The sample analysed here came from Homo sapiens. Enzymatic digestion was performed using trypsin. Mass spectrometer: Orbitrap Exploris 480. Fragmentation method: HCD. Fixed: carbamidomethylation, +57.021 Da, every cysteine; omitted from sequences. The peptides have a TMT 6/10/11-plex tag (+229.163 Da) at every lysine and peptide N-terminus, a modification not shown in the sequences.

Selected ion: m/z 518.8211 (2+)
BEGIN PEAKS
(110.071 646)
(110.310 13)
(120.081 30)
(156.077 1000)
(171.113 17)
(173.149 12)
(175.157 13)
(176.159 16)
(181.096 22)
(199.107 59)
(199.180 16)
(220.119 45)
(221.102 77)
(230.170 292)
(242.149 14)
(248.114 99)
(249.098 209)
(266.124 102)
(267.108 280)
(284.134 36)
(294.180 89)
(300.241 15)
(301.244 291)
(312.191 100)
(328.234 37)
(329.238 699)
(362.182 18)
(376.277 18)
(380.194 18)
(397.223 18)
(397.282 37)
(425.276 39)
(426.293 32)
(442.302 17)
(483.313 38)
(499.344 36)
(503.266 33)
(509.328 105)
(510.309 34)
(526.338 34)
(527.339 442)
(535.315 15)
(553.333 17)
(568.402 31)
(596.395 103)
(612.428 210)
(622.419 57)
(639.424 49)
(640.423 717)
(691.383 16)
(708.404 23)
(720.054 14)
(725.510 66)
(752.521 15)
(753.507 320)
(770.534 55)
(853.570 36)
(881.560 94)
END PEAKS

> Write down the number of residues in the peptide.
7 amino acid residues.

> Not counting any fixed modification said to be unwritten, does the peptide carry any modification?
No reportable modification.

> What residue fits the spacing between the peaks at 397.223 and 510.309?
Subtraction gives 113.086, which matches the residue mass of leucine or isoleucine (L/I) (113.084).

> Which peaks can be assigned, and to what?
156.08 [y1+], 284.13 [y2+], 397.22 [y3+], 510.31 [y4+], 708.40 [y6+], 329.24 [b1+], 426.29 [b2+], 527.34 [b3+], 640.42 [b4+], 753.51 [b5+], 881.56 [b6+], 266.12 [y2-H2O+], 267.11 [y2-NH3+], 380.19 [y3-NH3+], 691.38 [y6-NH3+], 509.33 [b3-H2O+], 622.42 [b4-H2O+], 301.24 [a1+], 499.34 [a3+], 612.43 [a4+], 725.51 [a5+], 853.57 [a6+], 171.11 [internal PT-CO], 181.10 [internal PT-H2O], 199.11 [internal PT], 242.15 [internal LQ], 294.18 [internal PTL-H2O], 312.19 [internal PTL], 425.28 [internal PTLL], 553.33 [internal PTLLQ], 110.07 [immonium H], 230.17 [intact tag]

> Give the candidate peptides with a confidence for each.
VPTLLQH
Est. probability: 99%
Also possible: none found